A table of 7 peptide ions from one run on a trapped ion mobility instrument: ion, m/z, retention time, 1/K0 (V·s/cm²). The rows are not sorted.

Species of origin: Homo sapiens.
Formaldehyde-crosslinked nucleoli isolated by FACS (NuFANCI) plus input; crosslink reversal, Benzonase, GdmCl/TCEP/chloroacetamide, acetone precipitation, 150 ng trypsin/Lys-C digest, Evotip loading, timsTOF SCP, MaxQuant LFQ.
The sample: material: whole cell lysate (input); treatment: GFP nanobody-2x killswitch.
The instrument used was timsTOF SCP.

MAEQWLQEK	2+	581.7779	28.2	0.899
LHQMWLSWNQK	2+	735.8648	37.6	1.009
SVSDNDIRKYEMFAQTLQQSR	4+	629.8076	41.1	0.850
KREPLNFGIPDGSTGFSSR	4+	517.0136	35.3	0.856
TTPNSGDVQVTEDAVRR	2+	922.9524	21.1	1.133
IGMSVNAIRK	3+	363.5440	22.7	0.702
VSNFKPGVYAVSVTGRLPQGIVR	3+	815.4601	41.0	1.102